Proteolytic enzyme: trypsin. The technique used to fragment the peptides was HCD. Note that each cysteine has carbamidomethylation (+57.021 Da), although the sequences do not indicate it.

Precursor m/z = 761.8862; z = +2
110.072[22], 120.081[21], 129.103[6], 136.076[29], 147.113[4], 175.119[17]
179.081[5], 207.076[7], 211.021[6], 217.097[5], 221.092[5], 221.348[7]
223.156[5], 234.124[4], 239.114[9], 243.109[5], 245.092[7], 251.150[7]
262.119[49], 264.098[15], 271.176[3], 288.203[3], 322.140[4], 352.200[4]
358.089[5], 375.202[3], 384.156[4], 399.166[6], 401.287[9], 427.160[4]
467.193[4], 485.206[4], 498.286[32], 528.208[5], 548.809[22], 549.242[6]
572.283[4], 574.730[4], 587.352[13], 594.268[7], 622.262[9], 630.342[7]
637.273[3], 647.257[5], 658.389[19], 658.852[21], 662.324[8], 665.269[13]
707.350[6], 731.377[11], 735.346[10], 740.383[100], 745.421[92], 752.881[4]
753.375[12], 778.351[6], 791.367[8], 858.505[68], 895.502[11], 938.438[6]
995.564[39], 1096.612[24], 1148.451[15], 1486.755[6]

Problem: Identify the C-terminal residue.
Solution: R, that is, arginine.

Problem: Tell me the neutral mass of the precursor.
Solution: Computed: 1521.758 Da. Method: (m/z − 1.00728) × 2.

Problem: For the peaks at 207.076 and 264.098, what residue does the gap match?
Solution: For a gap of 57.022, the match is glycine (G), with residue mass 57.021.

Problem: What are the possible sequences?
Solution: [+43.0058]-YGYTHLSAGELLR
ID confidence: 99%

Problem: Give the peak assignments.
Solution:
745.421  y(7)+
858.505  y(8)+
995.564  y(9)+
498.286  y(9)++
136.076  imm(Y)
1096.612  y(10)+
548.809  y(10)++
110.072  imm(H)
658.852  y(12)++
658.389  y(6)+
175.119  y(1)+
264.098  b(2)+
587.352  y(5)+
665.269  b(5)+
753.375  precursor-NH3++
239.114  int TH
401.287  y(3)+
630.342  y(11)++
251.150  int HL
207.076  b(1)+
778.351  b(6)+
399.166  a(3)+
647.257  b(5)-H2O+
528.208  b(4)+
221.092  int GY
179.081  a(1)+
223.156  int HL-CO
752.881  precursor-H2O++
322.140  int GYT
427.160  b(3)+
352.200  int THL
271.176  y(2)-NH3+
288.203  y(2)+
637.273  a(5)+

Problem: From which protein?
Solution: UMP-CMP kinase (CMPK1, P30085), residues 27 to 39.

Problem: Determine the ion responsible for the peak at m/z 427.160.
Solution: The m/z 427.160 peak is b(3)+, meaning the first 3 residues (YGY), charge 1+.

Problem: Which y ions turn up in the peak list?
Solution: y1, y2, y3, y5, y6, y7, y8, y9, y10, y11 and y12.